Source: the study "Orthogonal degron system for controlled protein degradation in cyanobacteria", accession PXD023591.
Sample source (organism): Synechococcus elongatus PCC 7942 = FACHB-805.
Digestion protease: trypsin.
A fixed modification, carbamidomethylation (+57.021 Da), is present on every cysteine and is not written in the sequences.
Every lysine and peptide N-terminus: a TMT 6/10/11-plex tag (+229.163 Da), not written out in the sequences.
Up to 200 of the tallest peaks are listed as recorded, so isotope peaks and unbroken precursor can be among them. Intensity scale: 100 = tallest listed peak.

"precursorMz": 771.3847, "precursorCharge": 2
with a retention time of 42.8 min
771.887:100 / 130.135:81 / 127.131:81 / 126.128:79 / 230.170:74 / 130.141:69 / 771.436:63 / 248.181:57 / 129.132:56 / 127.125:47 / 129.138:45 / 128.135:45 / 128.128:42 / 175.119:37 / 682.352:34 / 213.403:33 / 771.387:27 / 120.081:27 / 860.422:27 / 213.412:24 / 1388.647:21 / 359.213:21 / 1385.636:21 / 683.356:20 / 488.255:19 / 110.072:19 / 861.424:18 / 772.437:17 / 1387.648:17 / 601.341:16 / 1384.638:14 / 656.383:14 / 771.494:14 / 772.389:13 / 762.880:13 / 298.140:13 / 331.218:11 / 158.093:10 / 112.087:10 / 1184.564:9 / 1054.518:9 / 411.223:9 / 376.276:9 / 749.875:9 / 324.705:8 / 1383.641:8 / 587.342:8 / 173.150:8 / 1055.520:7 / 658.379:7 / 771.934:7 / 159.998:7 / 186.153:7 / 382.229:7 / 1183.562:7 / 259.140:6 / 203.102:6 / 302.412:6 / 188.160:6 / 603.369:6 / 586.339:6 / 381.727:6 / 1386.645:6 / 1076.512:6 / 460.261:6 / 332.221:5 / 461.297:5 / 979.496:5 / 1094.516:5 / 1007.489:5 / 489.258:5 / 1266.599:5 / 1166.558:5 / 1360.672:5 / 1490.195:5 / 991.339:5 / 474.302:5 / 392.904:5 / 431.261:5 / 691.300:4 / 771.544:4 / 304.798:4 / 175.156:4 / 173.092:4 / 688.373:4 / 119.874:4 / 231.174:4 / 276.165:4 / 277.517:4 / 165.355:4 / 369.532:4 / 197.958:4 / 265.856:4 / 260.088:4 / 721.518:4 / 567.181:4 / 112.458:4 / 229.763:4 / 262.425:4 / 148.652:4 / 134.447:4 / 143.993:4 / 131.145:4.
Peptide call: EELSGDFSATTR
How sure: 0.99
Mass error: -1.5 ppm; Explained intensity: 59%; Cleavages seen: 9 of 11; Neutral mass: 1540.755 Da; Stretches of unproven order: G5-D6, A9-T10
Peak identities:
* 112.087 = imm. R-NH3
* 120.081 = imm. F
* 126.128 = tag reporter
* 127.125 = tag reporter
* 127.131 = tag reporter
* 128.128 = tag reporter
* 128.135 = tag reporter
* 129.132 = tag reporter
* 129.138 = tag reporter
* 130.135 = tag reporter
* 130.141 = tag reporter
* 131.145 = tag reporter
* 158.093 = y1-NH3
* 175.119 = y1
* 230.170 = tag ion
* 231.174 = tag ion isotope
* 259.140 = y2-NH3
* 260.088 = internal SGD
* 276.165 = y2
* 331.218 = a1
* 332.221 = a1 isotope
* 359.213 = b1
* 460.261 = a2
* 488.255 = b2
* 489.258 = b2 isotope
* 601.341 = b3
* 682.352 = y6
* 683.356 = y6 isotope
* 688.373 = b4
* 762.880 = p-NH3 2+
* 771.387 = p 2+
* 860.422 = b6
* 861.424 = b6 isotope
* 979.496 = a7
* 1007.489 = b7
* 1054.518 = y10
* 1055.520 = y10 isotope
* 1076.512 = b8-H2O
* 1094.516 = b8
* 1183.562 = y11
* 1184.564 = y11 isotope
* 1266.599 = b10